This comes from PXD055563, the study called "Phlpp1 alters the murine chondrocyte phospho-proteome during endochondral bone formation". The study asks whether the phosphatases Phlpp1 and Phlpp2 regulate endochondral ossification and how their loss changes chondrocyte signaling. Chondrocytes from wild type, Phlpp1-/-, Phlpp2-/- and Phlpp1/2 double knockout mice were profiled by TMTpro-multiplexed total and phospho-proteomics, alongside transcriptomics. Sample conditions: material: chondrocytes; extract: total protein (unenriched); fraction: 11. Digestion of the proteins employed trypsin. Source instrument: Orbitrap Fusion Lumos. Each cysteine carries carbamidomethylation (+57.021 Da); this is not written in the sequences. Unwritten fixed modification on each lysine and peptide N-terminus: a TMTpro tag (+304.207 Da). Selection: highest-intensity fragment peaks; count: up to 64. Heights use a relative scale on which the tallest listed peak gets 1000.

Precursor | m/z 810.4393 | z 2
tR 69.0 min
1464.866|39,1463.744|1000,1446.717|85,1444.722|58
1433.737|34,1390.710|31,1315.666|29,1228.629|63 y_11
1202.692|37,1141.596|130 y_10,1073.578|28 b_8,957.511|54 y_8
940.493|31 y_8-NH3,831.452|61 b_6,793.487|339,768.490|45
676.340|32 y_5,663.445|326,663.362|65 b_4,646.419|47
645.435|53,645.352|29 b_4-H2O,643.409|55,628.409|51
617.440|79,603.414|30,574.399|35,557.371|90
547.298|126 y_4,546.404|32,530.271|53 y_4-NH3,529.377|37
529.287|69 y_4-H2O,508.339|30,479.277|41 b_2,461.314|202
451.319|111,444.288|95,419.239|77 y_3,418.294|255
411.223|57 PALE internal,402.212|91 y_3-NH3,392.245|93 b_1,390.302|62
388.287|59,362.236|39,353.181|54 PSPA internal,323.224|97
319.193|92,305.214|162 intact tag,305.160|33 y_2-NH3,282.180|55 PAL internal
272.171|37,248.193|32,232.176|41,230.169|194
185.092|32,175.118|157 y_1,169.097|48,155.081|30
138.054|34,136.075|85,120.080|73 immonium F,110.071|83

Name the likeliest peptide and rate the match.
{"SSPSPALEQPFR": "very strong"}

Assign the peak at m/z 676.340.
m/z 676.340 is labelled y_5, which refers to the last 5 residues (EQPFR), charge 1+.

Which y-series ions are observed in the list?
y1, y3, y4, y5, y8, y10 and y11.

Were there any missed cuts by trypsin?
It has none.